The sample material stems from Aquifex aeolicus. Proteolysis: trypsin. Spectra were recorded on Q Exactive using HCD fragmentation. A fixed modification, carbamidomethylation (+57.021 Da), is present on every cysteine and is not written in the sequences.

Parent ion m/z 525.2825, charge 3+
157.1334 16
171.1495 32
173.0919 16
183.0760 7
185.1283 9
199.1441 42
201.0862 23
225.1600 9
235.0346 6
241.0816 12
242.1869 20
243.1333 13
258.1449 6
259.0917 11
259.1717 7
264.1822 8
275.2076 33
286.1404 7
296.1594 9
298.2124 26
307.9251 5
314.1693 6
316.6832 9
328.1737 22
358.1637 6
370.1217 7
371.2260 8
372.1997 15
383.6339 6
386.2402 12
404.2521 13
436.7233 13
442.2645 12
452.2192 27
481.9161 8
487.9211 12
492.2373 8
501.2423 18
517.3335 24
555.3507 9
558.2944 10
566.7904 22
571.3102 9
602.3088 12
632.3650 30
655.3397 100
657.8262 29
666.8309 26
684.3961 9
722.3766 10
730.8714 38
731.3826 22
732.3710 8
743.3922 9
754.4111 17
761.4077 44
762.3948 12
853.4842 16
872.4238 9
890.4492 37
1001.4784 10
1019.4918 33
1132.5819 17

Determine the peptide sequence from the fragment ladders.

For precursor m/z 525.2825 and charge 3+: neutral mass 1572.826 Da.

In the y series, reading runs from the C-terminus and begins at water plus a proton (19.018):
y2 275.2076: +256.1898 = possibly K + K
y3 404.2521: +129.0445 = E
y4 517.3335: +113.0814 = L/I
y5 632.3650: +115.0315 = D
y6 761.4077: +129.0427 = E
y7 890.4492: +129.0415 = E
y8 1019.4918: +129.0426 = E
y9 1132.5819: +113.0901 = L/I
MH+ - last y ion: 441.25 = residues not identified by this step

Series: b; read from: N-terminus; start: a proton (1.007):
b2 242.1869: +241.1796 = possibly K + L/I
b3 371.2260: +129.0391 = E
b4 442.2645: +71.0385 = A
b5 555.3507: +113.0862 = L/I
b6 684.3961: +129.0454 = E

The steps fix (241.1796 Da)EALEEEDLE(256.1898 Da), where a mass stands for residues that they leave open. Mass does not tell L from I, so L stands for either.

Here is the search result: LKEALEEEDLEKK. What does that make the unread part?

The gap of 241.1796 is LK, calculated 241.179.
The gap of 256.1898 is KK, calculated 256.190.
The peptide's calculated mass is 1572.825 Da.

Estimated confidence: 99%
Peaks accounted for: 275.2076 = y2, 404.2521 = y3, 517.3335 = y4, 259.1717 = y4 2+, 632.3650 = y5, 316.6832 = y5 2+, 761.4077 = y6, 890.4492 = y7, 1019.4918 = y8, 1132.5819 = y9, 566.7904 = y9 2+, 602.3088 = y10 2+, 666.8309 = y11 2+, 730.8714 = y12 2+, 242.1869 = b2, 371.2260 = b3, 442.2645 = b4, 555.3507 = b5, 684.3961 = b6, 386.2402 = y3-H2O, 743.3922 = y6-H2O, 372.1997 = y6-H2O 2+, 872.4238 = y7-H2O, 436.7233 = y7-H2O 2+, 1001.4784 = y8-H2O, 501.2423 = y8-H2O 2+, 657.8262 = y11-H2O 2+, 722.3766 = y12-NH3 2+, 225.1600 = b2-NH3, 157.1334 = internal AL-CO, 173.0919 = internal EA-CO, 183.0760 = internal EA-H2O, 185.1283 = internal AL, 201.0862 = internal EA, 241.0816 = internal EE-H2O, 243.1333 = internal LE, 258.1449 = internal KE, 259.0917 = internal EE, 296.1594 = internal EAL-H2O, 314.1693 = internal EAL, 358.1637 = internal EDL